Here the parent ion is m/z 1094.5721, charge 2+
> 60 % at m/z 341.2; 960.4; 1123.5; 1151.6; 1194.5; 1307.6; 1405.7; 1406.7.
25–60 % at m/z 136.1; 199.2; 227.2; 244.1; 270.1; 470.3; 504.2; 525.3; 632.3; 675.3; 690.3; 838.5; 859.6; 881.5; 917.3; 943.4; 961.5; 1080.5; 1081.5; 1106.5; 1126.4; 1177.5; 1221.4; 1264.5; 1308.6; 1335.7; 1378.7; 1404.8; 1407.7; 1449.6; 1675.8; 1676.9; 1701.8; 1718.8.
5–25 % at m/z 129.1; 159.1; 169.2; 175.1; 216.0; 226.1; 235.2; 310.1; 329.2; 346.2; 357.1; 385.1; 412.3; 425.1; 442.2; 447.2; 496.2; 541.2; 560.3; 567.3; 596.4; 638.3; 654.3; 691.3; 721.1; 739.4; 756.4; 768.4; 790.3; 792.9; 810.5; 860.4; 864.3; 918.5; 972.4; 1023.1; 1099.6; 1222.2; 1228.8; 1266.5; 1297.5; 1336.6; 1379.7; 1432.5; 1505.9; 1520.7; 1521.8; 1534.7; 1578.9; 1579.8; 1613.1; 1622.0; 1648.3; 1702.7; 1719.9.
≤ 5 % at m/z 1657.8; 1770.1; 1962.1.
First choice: IINEPTAAALAYGLDK[Carbamyl]GTGNR, highly likely
Mods: carbamylation on K16
Calculated monoisotopic mass: 2187.1284 Da
Measured neutral mass: 2187.130 Da
Order not fixed by the main ion series: G13-L14, G19-N20
Peak assignments:
136.1	imm. Y
175.1	y1
199.2	a2
227.2	b2
329.2	y3-NH3
341.2	b3
346.2	y3
442.2	a4
447.2	y4
470.3	b4
504.2	y5
567.3	b5
654.3	y12 2+
675.3	y6
690.3	y13 2+
739.4	b7
790.3	y7
810.5	b8
860.4	y17 2+
864.3	b9-NH3
881.5	b9
960.4	y9
961.5	y9 isotope
1123.5	y10
1194.5	y11
1228.8	b12
1307.6	y12
1308.6	y12 isotope
1378.7	y13
1379.7	y13 isotope
1449.6	y14
1520.7	y15
1521.8	y15 isotope
1622.0	y16
1701.8	y17-NH3
1702.7	y17-NH3 isotope
1718.8	y17
1719.9	y17 isotope
1962.1	y19

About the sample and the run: The sample was digested using trypsin. The mass spectrometer used was Orbitrap Fusion, with HCD as the fragmentation method. Low-resolution MS/MS; allow 0.5 m/z on fragment masses.